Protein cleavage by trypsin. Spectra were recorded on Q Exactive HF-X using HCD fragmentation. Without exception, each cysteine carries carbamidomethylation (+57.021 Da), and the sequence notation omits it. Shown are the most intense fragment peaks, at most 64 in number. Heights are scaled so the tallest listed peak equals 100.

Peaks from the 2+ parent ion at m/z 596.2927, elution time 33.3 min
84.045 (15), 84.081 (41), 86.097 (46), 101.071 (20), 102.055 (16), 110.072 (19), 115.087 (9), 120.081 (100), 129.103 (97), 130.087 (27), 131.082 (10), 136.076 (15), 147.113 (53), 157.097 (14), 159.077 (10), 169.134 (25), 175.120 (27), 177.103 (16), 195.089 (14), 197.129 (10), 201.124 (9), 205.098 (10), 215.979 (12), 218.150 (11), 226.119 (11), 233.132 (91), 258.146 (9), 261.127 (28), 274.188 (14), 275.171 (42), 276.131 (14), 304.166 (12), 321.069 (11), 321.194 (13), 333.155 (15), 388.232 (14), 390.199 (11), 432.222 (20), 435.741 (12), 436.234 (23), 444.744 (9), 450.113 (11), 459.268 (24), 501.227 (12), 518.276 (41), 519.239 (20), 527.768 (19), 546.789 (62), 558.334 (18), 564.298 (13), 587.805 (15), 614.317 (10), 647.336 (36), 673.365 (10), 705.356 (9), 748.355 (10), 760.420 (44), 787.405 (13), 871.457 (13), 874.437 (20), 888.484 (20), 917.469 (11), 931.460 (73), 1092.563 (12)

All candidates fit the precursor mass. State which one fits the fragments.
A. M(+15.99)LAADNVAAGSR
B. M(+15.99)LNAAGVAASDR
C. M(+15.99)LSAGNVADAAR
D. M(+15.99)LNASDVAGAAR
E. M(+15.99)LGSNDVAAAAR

The answer is E. Matched b and y ions: 3 for A, 3 for B, 4 for C, 3 for D and 9 for E.

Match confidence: 0.99
Fragment assignments:
y1 +R 175.120
y4 +AAA 388.232
y5 +A 459.268
y6 +V 558.334
y7 +D 673.365
y8 +N 787.405
y9 +S 874.437
y10 +G 931.460
b2 +M(+15.99)L 261.127
b2-CH4SO 197.129
a2 233.132
p-CH4SO^2 564.298
LGS internal 258.146
imm. L/I 86.097